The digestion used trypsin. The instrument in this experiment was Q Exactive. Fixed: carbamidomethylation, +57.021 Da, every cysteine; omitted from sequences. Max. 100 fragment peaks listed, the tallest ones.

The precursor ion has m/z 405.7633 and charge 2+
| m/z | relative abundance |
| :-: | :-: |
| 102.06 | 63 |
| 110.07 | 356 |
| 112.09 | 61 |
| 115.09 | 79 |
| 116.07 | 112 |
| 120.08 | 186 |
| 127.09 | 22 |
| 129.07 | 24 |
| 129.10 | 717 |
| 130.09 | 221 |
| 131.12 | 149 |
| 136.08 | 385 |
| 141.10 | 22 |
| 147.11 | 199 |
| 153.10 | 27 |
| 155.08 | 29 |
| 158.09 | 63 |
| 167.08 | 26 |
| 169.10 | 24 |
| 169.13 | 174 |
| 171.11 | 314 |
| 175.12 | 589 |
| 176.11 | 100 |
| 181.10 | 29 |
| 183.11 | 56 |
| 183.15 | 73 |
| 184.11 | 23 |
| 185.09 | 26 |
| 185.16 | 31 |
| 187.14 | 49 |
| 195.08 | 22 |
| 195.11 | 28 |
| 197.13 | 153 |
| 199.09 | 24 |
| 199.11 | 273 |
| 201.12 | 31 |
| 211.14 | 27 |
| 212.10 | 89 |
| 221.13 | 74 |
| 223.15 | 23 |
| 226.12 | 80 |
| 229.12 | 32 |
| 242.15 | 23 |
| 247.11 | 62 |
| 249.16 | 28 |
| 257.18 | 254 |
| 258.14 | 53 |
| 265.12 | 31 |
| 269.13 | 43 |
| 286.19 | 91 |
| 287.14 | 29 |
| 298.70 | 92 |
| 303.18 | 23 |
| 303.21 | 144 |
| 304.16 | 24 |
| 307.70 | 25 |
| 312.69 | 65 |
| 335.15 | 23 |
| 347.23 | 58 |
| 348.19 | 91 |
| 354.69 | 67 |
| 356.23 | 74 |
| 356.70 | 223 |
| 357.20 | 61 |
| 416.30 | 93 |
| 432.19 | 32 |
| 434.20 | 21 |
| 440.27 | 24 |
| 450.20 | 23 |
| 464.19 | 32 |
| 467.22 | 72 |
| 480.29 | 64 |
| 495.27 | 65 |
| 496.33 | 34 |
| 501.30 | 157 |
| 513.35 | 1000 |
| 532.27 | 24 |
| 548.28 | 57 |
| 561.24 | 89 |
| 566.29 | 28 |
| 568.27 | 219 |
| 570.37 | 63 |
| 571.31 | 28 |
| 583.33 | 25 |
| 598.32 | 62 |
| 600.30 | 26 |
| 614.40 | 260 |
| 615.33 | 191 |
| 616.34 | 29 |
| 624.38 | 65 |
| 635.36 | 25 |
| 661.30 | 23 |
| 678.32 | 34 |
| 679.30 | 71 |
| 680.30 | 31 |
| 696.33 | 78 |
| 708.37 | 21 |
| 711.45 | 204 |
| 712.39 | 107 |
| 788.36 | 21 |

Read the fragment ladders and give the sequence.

The 2+ precursor ion, m/z 405.7633, has neutral mass 809.512 Da.

y ions: C-terminus first, starting mass water plus a proton (19.018):
y1 175.12: +156.10 = R
y2 303.21: +128.09 = K
y3 416.30: +113.09 = L/I
y4 513.35: +97.05 = P
y5 614.40: +101.05 = T
y6 711.45: +97.05 = P
Beyond the last y ion, up to the whole peptide (MH+): 99.07 = V

The matching sequence is VPTPIKR, which has a calculated mass of 809.512 Da. These steps cannot tell L from I.

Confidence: 99%
Explained peaks: imm. R-17 (112.09) | y1-17 (158.09) | a2 (169.13) | y1 (175.12) | b2 (197.13) | y4^2 (257.18) | y2-17 (286.19) | y5-18^2 (298.70) | y2 (303.21) | y5^2 (307.70) | y6-18^2 (347.23) | y6^2 (356.23) | y3 (416.30) | y4-17 (496.33) | y4 (513.35) | y5 (614.40) | y6 (711.45)